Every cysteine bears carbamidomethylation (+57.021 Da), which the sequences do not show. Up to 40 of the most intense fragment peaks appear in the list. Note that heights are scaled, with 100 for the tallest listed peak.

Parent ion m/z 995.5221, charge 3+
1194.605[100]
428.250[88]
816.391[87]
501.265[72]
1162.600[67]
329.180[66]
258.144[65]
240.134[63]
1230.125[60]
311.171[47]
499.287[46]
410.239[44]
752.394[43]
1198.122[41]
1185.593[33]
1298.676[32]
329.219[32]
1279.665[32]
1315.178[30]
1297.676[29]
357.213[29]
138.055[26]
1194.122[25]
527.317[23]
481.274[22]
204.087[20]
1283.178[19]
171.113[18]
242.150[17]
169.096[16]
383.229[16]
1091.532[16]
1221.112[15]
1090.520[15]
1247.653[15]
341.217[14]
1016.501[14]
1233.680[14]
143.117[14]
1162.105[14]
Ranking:
1. VSAVAVAPTSVHSSVGHTPIATVPAM(ox)PQEK: high
Modified residues: oxidation on M26
Formula: C130H214N36O42S
Backbone bonds with an ion: 8 of 29
Precursor neutral mass: 2983.544 Da
Fragment ions: [(501.265, "y4"), (816.391, "y7"), (1016.501, "y9"), (1297.676, "y12"), (258.144, "b3"), (357.213, "b4"), (428.250, "b5"), (527.317, "b6"), (752.394, "y7-64"), (1233.680, "y12-64"), (1279.665, "y12-18"), (1185.593, "y23-17^2"), (1221.112, "y24-17^2"), (169.096, "b2-18"), (240.134, "b3-18"), (410.239, "b5-18"), (329.219, "a4"), (143.117, "int AV-28"), (171.113, "int AV"), (242.150, "int AVA"), (329.180, "int SAVA"), (341.217, "int AVAV"), (383.229, "int TPIA"), (1298.676, "y12 13C")]

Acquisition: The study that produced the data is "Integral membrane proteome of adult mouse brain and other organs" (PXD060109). The sample was prepared from Mus musculus. Sample details: genotype: wild type; material: spleen; extract: integral membrane fraction (carbonate-extracted); time: adult. Digestion: trypsin.